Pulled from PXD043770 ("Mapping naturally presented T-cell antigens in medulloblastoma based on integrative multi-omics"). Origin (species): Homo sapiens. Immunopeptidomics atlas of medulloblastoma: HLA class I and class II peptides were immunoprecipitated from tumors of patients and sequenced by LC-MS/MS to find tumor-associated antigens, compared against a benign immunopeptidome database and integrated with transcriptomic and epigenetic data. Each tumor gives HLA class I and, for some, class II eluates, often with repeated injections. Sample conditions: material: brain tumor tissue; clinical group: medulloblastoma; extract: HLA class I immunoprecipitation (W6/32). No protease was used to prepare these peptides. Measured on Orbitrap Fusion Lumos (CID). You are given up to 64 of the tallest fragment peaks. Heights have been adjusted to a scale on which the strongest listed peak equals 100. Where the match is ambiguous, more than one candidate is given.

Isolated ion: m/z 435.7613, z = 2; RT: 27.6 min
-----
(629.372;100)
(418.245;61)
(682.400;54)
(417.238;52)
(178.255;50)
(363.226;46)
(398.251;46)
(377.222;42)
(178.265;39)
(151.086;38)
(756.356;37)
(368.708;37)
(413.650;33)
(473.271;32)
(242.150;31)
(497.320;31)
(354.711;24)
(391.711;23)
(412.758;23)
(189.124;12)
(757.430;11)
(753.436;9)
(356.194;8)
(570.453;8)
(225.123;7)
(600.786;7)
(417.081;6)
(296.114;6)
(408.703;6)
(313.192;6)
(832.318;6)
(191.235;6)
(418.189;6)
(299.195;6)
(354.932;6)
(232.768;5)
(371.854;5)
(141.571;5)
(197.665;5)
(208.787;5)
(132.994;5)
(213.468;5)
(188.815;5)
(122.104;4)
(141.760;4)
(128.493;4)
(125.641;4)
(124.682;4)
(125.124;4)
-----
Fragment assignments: 189.124 -> y2 | 473.271 -> y5 | 629.372 -> y6 | 757.430 -> y7 | 242.150 -> b2 | 398.251 -> b3 | 497.320 -> b4 | 682.400 -> b6 | 753.436 -> b7 | 377.222 -> b7++ | 356.194 -> y4-H2O | 225.123 -> b2-NH3 | 368.708 -> b7-NH3++
Best candidate: IQRVGQAV
Estimated confidence: confident
Alternatives: none in contention
Theoretical neutral mass: 869.5083 Da
Mass error: -0.3 ppm
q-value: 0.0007
Protein match: Alpha-catulin (CTNNAL1, Q9UBT7)
Position in protein: 68-75
Organism: Homo sapiens
Precursor neutral mass: 869.508 Da
Residues whose order the peaks leave open: G5-Q6